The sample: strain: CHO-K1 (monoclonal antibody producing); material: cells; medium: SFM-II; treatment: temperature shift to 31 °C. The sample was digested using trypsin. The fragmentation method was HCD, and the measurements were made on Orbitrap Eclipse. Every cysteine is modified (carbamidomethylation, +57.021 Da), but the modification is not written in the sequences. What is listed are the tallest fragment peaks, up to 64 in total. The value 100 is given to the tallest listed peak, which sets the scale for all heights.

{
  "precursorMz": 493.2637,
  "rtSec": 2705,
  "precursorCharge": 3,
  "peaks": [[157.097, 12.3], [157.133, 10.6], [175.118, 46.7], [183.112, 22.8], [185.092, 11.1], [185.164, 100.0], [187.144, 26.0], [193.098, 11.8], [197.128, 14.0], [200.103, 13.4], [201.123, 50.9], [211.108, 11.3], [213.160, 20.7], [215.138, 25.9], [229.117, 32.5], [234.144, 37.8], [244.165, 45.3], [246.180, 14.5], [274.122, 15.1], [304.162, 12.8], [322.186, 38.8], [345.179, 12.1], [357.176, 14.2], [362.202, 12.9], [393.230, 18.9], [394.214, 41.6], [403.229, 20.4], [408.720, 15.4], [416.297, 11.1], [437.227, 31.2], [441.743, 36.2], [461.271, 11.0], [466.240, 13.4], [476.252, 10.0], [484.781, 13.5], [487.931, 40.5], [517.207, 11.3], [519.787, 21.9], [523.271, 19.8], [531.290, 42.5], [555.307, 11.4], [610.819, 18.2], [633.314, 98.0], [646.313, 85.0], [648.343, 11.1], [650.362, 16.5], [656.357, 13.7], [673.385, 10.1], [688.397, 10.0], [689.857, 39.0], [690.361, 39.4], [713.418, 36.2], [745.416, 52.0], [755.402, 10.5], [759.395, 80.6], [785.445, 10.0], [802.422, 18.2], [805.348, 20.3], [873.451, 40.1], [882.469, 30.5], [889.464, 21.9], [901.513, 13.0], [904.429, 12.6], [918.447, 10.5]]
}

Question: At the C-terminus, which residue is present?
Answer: Lysine, written K.

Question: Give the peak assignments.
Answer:
234.144 y2
362.202 y3
461.271 y4
688.397 y6
745.416 y7
882.469 y8
441.743 y8(2+)
523.271 y9(2+)
633.314 y11(2+)
689.857 y12(2+)
213.160 b2
918.447 b8
345.179 y3-NH3
185.164 a2
690.361 y12(2+) 13C

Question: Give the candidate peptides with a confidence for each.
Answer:
1) VLGYYHGQVVQSK: 99%